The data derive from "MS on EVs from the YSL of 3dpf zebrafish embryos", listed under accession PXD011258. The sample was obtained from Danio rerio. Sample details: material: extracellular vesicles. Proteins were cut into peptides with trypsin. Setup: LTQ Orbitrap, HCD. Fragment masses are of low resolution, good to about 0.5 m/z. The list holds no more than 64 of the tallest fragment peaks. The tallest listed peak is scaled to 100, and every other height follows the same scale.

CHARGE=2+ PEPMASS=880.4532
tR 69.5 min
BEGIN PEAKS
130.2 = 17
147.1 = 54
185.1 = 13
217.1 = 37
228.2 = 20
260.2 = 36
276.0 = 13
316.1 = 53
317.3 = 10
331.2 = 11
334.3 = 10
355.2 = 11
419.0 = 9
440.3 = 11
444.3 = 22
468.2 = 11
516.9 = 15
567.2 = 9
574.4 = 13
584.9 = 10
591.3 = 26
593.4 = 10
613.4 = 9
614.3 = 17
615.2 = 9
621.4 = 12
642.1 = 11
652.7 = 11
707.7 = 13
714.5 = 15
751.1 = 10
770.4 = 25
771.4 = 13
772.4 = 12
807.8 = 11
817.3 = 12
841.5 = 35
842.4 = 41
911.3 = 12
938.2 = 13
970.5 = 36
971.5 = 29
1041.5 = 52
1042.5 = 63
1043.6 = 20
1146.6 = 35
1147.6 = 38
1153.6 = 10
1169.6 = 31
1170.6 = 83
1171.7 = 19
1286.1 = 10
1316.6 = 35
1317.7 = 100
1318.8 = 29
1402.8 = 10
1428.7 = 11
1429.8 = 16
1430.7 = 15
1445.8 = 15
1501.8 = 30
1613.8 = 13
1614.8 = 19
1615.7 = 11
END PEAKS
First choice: TDVQFQAEARPSVALQ [0.99]
Theoretical neutral mass: 1758.8901 Da
Bond coverage: 12 of 15
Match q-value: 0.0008
Specificity: one end was not made by the enzyme
Stretches of unproven order: T1-D2, P11-V13
Fragment annotation: {"y1": 147.1, "b2": 217.1, "y2": 260.2, "b3": 316.1, "y3": 331.2, "b4": 444.3, "b5-NH3": 574.4, "b5": 591.3, "y6": 614.3, "b14(2+)": 751.1, "y7": 770.4, "y7 13C": 771.4, "y8": 841.5, "y9": 970.5, "y10": 1041.5, "b10": 1146.6, "y11": 1169.6, "y12": 1316.6, "b13": 1429.8, "b13 13C": 1430.7, "b15": 1613.8}